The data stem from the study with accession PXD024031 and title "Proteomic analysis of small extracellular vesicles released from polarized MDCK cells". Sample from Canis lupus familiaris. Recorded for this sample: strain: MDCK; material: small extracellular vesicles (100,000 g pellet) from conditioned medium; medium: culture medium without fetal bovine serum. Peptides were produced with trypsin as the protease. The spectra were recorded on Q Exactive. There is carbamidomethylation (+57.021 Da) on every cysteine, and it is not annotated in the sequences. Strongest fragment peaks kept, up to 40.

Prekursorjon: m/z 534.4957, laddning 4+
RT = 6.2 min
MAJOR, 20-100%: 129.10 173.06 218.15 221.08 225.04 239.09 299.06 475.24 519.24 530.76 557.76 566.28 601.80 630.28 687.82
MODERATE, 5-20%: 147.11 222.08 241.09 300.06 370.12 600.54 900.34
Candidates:
  SSSKDSRPSQAAGDNQGDEAK: 90%
Monoisotopic mass: 2133.9523 Da | Precursor error: +0.7 ppm | Cleavages seen: 7 of 20 | Neutral mass: 2133.954 Da | Residues whose order the peaks leave open: S1-Q10, G13-D14, N15-Q16, G17-E19
Ion assignments: y1-H2O+ at 129.10; y1+ at 147.11; internal GD at 173.06; y2+ at 218.15; y5+ at 519.24; b10++ at 530.76; b11-NH3++ at 557.76; b11++ at 566.28; b12++ at 601.80; b14++ at 687.82